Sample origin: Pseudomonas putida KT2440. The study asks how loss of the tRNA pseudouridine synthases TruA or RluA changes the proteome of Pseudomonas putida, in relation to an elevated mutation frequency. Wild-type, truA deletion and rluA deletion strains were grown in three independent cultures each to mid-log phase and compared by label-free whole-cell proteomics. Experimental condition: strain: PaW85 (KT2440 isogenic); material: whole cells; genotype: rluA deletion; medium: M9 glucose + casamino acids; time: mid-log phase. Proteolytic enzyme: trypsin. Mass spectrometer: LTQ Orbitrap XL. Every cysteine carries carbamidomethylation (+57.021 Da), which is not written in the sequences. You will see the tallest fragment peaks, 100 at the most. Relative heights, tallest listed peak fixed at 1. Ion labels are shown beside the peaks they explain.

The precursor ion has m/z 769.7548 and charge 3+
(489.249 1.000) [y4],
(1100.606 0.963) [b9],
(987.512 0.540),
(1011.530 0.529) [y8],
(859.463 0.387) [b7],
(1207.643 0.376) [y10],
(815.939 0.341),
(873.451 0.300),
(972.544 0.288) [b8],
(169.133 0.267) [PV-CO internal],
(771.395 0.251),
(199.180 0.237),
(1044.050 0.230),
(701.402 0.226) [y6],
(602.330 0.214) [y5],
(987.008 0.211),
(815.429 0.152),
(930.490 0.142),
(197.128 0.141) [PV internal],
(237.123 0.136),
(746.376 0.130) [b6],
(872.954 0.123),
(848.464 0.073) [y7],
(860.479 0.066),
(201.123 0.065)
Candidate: TPYRIDILQPVYFVLPNMK
Certainty: almost certain, 99%
PTMs: none
Molecular formula: C110H171N25O27S
Bonds covered: 9 of 18
Protein match: Phenylalanine-4-hydroxylase (phhA, Q88EH3)
Observed mass: 2306.243 Da